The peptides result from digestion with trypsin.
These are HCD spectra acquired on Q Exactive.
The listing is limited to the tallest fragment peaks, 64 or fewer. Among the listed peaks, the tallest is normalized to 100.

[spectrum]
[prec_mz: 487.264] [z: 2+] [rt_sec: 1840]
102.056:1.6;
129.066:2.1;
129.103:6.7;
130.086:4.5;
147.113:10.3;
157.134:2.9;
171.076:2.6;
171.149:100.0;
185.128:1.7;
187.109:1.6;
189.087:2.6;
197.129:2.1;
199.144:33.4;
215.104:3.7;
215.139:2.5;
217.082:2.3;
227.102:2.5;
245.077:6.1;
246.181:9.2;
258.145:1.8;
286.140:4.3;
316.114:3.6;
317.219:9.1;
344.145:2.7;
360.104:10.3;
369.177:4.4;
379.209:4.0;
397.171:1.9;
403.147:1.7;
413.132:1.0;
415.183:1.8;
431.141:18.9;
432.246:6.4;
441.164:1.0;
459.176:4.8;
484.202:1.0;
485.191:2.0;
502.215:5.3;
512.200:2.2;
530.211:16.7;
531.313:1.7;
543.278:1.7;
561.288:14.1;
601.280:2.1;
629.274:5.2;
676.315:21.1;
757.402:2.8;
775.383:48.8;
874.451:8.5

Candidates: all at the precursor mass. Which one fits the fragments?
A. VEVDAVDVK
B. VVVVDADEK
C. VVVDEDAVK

Candidate C: VVVDEDAVK.

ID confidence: 0.99
Fragment assignments: 102.056 -> imm(E), 129.103 -> y1-H2O, 130.086 -> y1-NH3, 147.113 -> y1, 171.149 -> a2, 187.109 -> VD-CO internal, 199.144 -> b2, 215.104 -> VD internal, 217.082 -> DE-CO internal, 245.077 -> DE internal, 246.181 -> y2, 286.140 -> DAV internal, 316.114 -> EDA internal, 317.219 -> y3, 344.145 -> VDE internal, 360.104 -> DED internal, 415.183 -> EDAV internal, 431.141 -> DEDA internal, 432.246 -> y4, 543.278 -> y5-H2O, 561.288 -> y5, 676.315 -> y6, 775.383 -> y7, 874.451 -> y8